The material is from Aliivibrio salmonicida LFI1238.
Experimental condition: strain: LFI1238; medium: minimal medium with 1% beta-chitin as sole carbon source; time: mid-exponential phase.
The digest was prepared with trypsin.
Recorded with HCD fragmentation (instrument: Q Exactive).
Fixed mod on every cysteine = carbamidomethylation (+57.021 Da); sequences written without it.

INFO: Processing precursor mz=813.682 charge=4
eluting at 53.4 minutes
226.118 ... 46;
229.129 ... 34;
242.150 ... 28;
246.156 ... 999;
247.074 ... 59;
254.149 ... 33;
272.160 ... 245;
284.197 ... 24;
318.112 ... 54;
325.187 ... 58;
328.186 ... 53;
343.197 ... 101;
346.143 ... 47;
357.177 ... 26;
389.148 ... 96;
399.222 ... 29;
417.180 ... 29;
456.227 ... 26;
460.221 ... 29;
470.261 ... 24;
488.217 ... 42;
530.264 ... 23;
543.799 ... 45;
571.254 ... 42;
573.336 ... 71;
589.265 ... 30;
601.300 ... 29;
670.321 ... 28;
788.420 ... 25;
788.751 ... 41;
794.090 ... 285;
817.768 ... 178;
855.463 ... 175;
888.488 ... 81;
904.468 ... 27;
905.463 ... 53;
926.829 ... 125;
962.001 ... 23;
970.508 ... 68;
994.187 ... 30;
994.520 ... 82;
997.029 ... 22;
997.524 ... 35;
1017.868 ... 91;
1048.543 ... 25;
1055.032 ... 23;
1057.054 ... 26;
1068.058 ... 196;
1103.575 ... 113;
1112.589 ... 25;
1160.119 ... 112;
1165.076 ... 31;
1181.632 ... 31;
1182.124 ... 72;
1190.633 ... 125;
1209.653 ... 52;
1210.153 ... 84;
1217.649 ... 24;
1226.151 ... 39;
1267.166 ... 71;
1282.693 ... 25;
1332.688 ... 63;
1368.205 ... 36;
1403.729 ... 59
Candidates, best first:
1. TVAAMDVLAPGIGEIIGGSQREERLDVLDAR	0.90
PTMs: none; Chemical formula: C138H235N41O47S; Calculated mass: 3250.6980 Da; Matched intensity: 74%; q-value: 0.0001; Taxon: Aliivibrio salmonicida; Order taken from the database: M5-D6, V7-A9, P10-I12, G13-E22, E23-R24, L28-D29, A30-R31
Ions assigned: internal APG = 226.118, y2-NH3 = 229.129, internal VAA = 242.150, y2 = 246.156, internal MD = 247.074, b3-H2O = 254.149, b3 = 272.160, internal VLA = 284.197, internal AMD = 318.112, b4-H2O = 325.187, internal DVL = 328.186, b4 = 343.197, internal MDV = 346.143, internal GIGE = 357.177, internal AAMD = 389.148, internal DVLA = 399.222, internal AMDV = 417.180, b5-H2O = 456.227, y9++ = 543.799, b6-H2O = 571.254, y5 = 573.336, b6 = 589.265, b7-H2O = 670.321, y30++++ = 788.420, y22+++ = 794.090, b24+++ = 817.768, b25+++ = 855.463, y25+++ = 888.488, b27+++ = 926.829, y27+++ = 970.508, y28+++ = 994.187, y28+++ isotope = 994.520, y29+++ = 1017.868, y19-NH3++ = 1048.543, y19++ = 1057.054, y22-H2O++ = 1181.632, y22-NH3++ = 1182.124, y22++ = 1190.633, y23-NH3++ = 1217.649